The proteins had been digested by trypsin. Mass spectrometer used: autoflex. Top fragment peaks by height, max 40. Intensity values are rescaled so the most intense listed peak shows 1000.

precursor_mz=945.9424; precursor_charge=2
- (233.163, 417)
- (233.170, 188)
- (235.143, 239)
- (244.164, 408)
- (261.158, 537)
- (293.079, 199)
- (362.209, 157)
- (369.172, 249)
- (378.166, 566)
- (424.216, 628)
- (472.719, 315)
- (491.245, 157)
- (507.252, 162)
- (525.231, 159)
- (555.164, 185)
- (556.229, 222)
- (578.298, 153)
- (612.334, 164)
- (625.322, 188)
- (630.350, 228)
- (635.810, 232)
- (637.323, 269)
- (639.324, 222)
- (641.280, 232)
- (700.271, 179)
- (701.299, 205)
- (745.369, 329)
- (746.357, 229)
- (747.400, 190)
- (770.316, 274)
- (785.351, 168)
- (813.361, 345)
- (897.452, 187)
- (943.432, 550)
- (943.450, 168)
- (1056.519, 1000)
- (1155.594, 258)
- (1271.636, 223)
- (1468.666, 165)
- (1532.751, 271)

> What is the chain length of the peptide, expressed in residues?
Number of residues: 15.

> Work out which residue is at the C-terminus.
Lysine, K.

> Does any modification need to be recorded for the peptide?
Yes, namely phosphorylation on S8.

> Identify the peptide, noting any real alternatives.
FIYVDVLS[Phospho]EDEEKPK
Probability correct: 99%
Other candidates: nothing close

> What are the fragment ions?
a2: 233.163
y2: 244.164
b2: 261.158
int YVD: 378.166
b3: 424.216
int IYVD: 491.245
y10-H3PO4²⁺: 578.298
y5-H2O: 612.334
y11-H3PO4²⁺: 635.810
y6: 745.369
y8-H3PO4: 943.432
y9-H3PO4: 1056.519
y13-H3PO4: 1532.751

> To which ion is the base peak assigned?
The peak at m/z 1056.519 belongs to y9-H3PO4, i.e. the last 9 residues (LSEDEEKPK), charge 1+ after loss of phosphoric acid.